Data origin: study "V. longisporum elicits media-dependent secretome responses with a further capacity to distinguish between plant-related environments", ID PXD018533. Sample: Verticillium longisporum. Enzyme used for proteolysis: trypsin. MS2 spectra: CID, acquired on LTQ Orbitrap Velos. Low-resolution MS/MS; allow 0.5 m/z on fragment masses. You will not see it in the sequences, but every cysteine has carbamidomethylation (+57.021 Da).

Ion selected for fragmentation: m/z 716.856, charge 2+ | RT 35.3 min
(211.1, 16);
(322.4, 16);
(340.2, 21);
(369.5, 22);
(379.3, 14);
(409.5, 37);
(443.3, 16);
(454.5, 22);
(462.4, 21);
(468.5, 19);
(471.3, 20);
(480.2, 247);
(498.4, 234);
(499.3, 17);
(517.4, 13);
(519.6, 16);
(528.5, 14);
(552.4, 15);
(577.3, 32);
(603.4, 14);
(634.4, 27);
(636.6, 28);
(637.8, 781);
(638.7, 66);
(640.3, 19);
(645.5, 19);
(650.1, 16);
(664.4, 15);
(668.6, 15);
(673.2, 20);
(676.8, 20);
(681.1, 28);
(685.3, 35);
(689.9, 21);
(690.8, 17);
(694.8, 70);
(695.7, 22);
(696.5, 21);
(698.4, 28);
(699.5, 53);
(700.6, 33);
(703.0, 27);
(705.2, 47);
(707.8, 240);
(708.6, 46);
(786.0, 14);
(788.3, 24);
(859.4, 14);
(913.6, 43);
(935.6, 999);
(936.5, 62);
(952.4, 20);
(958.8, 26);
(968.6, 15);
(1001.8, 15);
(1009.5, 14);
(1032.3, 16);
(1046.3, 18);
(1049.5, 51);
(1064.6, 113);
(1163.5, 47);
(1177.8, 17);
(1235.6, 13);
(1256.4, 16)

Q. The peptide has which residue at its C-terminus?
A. R, that is, arginine.

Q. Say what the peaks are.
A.
- 409.5: y3
- 480.2: b5-H2O
- 498.4: b5
- 499.3: b5 isotope
- 577.3: b6-H2O
- 636.6: y5
- 637.8: y11++
- 707.8: precursor-H2O++
- 935.6: y8
- 936.5: y8 isotope
- 1064.6: y9

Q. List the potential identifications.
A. GTPLEPSDQVFSR (confidence 99%)

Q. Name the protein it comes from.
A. Glycosyl hydrolase 5 family protein like (HYQ45_018245, A0A8I3AER8), residues 272 to 284; the same sequence is also encoded elsewhere (other genes: 3).